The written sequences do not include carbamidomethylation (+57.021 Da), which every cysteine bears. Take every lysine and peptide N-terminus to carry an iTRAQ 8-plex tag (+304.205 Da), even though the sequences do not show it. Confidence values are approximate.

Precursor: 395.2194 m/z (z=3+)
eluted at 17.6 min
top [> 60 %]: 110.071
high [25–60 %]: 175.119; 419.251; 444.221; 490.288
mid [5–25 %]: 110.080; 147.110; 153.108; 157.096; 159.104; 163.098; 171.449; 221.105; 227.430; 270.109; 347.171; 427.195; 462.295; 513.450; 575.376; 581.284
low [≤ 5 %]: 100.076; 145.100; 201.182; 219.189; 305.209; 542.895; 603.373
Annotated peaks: 175.119 -> y1; 347.171 -> y3; 444.221 -> y4; 581.284 -> y5; 419.251 -> b1; 490.288 -> b2; 603.373 -> b3; 427.195 -> y4-NH3; 462.295 -> a2; 575.376 -> a3; 270.109 -> internal PGD; 110.071 -> immonium H
Candidates:
* NAIHPGDR	0.99
Mods: only the fixed ones
Formula: C43[13C]7H82N17[15N]O15
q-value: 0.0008
Order not shown by the fragments: G6-D7

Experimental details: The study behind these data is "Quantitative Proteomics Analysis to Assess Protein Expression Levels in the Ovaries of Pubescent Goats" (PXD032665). Taxon: Capra hircus. Experimental condition: strain: Anhui white goat; material: ovary; itraq mix: prepubertal and pubertal ovaries. The proteins underwent trypsin digestion. Acquisition instrument: Q Exactive HF.